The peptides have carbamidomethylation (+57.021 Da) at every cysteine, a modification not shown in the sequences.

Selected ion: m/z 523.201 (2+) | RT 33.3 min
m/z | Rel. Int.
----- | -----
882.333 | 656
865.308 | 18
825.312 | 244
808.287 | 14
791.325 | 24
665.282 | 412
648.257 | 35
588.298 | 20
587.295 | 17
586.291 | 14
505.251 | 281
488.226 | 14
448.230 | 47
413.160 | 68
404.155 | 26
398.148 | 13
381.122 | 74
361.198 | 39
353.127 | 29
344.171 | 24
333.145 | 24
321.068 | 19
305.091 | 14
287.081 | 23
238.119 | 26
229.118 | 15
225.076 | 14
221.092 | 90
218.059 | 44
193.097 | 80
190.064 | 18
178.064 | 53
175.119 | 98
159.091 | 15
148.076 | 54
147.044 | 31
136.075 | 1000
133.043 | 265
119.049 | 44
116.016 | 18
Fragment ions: 133.043 [C(cam) immonium], 136.075 [Y immonium], 159.091 [W immonium], 175.119 [y1], 190.064 [internal-GC-CO], 193.097 [a2], 218.059 [internal-GC], 221.092 [b2], 287.081 [internal-CGS-H2O], 305.091 [internal-CGS], 321.068 [internal-CC], 333.145 [y5++], 344.171 [y2-NH3], 353.127 [a3], 361.198 [y2], 381.122 [b3], 404.155 [y6-H2O++], 413.160 [y6++], 448.230 [y3], 488.226 [y4-NH3], 505.251 [y4], 648.257 [y5-NH3], 665.282 [y5], 808.287 [y6-NH3], 825.312 [y6], 865.308 [y7-NH3], 882.333 [y7]
Rank 1: YGCCGSWR
Confidence: 99%
Intensity explained: 91%
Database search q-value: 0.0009
Observed mass: 1044.387 Da
Residues the ladder does not order: none

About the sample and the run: Alkaline extraction (pH 12.5), acid precipitation (pH 4.5), resolubilization at pH 7.2, 3 kDa ultrafiltration; DTT/IAA, S-trap trypsin digestion; nanoLC C18 100-min gradient, Orbitrap Exploris 480 DDA. The peptides come from proteins digested with trypsin. Run on Orbitrap Exploris 480, fragmented with HCD.